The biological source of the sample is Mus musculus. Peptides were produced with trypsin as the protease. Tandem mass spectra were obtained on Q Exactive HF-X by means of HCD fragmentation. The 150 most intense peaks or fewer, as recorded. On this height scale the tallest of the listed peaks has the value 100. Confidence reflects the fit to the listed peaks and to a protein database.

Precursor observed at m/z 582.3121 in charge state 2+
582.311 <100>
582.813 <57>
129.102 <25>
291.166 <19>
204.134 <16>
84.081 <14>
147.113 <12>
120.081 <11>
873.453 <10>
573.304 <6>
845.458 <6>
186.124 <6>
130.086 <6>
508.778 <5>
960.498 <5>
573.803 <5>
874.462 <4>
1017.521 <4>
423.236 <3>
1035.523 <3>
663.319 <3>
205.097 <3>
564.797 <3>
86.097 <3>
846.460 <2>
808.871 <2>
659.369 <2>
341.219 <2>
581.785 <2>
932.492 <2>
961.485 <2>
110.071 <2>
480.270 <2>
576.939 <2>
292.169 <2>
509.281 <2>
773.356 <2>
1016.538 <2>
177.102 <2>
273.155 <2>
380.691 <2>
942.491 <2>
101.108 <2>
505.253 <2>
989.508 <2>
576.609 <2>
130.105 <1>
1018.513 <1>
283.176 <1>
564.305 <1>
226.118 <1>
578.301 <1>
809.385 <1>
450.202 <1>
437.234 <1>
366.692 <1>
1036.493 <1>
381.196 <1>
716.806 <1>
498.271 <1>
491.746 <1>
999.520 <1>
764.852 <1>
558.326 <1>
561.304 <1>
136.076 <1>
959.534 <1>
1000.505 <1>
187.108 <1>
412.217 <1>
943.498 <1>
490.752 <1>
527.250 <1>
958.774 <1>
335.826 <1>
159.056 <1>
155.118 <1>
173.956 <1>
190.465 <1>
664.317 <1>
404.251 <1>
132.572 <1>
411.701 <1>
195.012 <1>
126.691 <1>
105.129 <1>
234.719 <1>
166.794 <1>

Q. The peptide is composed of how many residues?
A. Peptide length = 12 residues.

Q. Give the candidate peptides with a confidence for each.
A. FGGSRTGPLSGK
ID confidence: 99%
Alternative assignments: -

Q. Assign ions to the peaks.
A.
| m/z | ion |
|---|---|
| 147.113 | y1 |
| 204.134 | y2 |
| 291.166 | y3 |
| 404.251 | y4 |
| 558.326 | y6 |
| 659.369 | y7 |
| 959.534 | y10 |
| 480.270 | y10(2+) |
| 1016.538 | y11 |
| 508.778 | y11(2+) |
| 205.097 | b2 |
| 505.253 | b5 |
| 663.319 | b7 |
| 380.691 | b8(2+) |
| 873.453 | b9 |
| 437.234 | b9(2+) |
| 960.498 | b10 |
| 1017.521 | b11 |
| 129.102 | y1-18 |
| 130.086 | y1-17 |
| 186.124 | y2-18 |
| 187.108 | y2-17 |
| 273.155 | y3-18 |
| 942.491 | b10-18 |
| 999.520 | b11-18 |
| 177.102 | a2 |
| 845.458 | a9 |
| 932.492 | a10 |
| 573.304 | precursor-18(2+) |
| 582.311 | precursor(2+) |
| 84.081 | imm(K-17) |
| 86.097 | imm(L/I) |
| 101.108 | imm(K) |
| 120.081 | imm(F) |
| 130.105 | y1-18 M+1 |
| 292.169 | y3 M+1 |
| 381.196 | b8(2+) M+1 |
| 509.281 | y11(2+) M+1 |
| 573.803 | precursor-18(2+) M+1 |
| 582.813 | precursor(2+) M+1 |
| 664.317 | b7 M+1 |
| 846.460 | a9 M+1 |
| 874.462 | b9 M+1 |
| 943.498 | b10-18 M+1 |

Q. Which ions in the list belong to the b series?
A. b2, b5, b7, b8, b9, b10 and b11.